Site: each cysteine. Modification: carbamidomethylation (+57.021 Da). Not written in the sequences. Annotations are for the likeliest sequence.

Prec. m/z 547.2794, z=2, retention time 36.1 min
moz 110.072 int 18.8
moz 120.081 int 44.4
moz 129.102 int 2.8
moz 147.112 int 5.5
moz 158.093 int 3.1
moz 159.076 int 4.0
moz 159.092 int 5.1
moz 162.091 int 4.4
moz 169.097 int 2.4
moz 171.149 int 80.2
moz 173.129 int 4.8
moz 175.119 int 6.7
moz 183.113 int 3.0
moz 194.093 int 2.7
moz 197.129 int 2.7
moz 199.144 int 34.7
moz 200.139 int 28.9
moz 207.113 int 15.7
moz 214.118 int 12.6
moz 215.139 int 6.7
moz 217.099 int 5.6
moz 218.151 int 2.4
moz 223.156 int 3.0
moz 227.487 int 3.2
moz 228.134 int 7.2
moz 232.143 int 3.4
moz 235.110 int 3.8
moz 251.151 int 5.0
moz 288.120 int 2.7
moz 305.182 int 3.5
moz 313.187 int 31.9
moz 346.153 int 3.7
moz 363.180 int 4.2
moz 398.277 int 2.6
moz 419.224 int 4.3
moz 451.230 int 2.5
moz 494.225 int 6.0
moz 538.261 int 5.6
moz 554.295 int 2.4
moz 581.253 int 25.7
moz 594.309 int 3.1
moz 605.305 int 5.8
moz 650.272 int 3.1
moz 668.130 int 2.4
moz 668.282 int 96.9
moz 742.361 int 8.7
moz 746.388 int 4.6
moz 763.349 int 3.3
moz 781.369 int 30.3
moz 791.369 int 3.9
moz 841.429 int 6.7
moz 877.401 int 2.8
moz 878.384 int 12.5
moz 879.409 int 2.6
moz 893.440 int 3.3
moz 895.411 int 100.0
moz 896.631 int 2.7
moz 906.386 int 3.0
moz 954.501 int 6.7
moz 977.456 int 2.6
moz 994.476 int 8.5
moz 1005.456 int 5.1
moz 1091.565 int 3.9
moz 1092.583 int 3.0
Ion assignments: 158.09 [y1-NH3], 171.15 [a2], 175.12 [y1], 199.14 [b2], 200.14 [NI-CO internal], 214.12 [VN internal], 228.13 [NI internal], 232.14 [y2], 313.19 [b3], 346.15 [y3-NH3], 363.18 [y3], 494.23 [y4], 581.25 [y5], 650.27 [y6-H2O], 668.28 [y6], 781.37 [y7], 877.40 [y8-H2O], 878.38 [y8-NH3], 895.41 [y8], 977.46 [y9-NH3], 994.48 [y9]
Suggested sequence: VVNISSMMGR
Assignment confidence: near certain
Modified residues: none
Elemental formula: C44H80N14O14S2
Mass error: +2.1 ppm
Explained intensity: 68%
Bonds covered: 9 of 9
Order not fixed by the main ion series: none
Likely co-fragmented peptide: FSAELHLVHWNSAK [z=3] - 147.11 [y1], 218.15 [y2], 305.18 [y3], 419.22 [y4], 605.31 [y5], 742.36 [y6], 841.43 [y7]

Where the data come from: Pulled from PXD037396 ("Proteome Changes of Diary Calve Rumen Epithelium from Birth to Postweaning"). The specimen is from Bos taurus. The sample: strain: Holstein; material: rumen epithelium. Protein digestion was performed with trypsin. Setup: Q Exactive HF, HCD.